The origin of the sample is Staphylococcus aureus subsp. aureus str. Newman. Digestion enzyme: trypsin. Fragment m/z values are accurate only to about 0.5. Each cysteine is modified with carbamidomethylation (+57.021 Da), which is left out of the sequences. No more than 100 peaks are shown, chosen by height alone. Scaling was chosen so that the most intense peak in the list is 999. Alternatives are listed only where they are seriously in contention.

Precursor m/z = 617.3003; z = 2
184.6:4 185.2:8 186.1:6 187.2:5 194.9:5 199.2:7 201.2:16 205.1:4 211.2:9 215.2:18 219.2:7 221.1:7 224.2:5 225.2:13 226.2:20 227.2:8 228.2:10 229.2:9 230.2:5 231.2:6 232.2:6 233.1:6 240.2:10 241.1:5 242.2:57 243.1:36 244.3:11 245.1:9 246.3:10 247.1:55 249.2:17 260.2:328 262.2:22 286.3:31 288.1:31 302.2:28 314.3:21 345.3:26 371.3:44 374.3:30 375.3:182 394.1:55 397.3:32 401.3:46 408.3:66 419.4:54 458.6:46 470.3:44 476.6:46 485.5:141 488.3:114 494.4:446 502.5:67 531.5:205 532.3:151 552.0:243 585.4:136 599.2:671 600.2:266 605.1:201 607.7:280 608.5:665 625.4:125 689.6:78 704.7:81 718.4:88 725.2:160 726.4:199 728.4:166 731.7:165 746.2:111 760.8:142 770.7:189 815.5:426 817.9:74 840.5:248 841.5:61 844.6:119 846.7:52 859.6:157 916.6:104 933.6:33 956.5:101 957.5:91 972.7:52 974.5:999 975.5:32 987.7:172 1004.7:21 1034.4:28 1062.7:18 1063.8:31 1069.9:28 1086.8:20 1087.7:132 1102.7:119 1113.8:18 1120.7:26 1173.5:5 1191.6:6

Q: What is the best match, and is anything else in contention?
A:
  MDFNTHLDLK 99%

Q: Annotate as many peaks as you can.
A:
m/z 260.2: y2
m/z 375.3: y3
m/z 488.3: y4
m/z 625.4: y5
m/z 726.4: y6
m/z 840.5: y7
m/z 987.7: y8
m/z 494.4: y8^2
m/z 1102.7: y9
m/z 552.0: y9^2
m/z 247.1: b2
m/z 394.1: b3
m/z 746.2: b6
m/z 859.6: b7
m/z 974.5: b8
m/z 1087.7: b9
m/z 242.2: y2-H2O
m/z 470.3: y4-H2O
m/z 485.5: y8-H2O^2
m/z 728.4: b6-H2O
m/z 956.5: b8-H2O
m/z 718.4: a6
m/z 608.5: parent-H2O^2
m/z 975.5: b8 13C

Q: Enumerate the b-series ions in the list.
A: b2, b3, b6, b7, b8 and b9.

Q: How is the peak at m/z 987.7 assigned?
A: Assignment for m/z 987.7: y8, i.e. the last 8 residues (FNTHLDLK), charge 1+.

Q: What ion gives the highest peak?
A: The ion observed at m/z 974.5 is b8. It represents the first 8 residues (MDFNTHLD), charge 1+.

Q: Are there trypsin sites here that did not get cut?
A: It has none.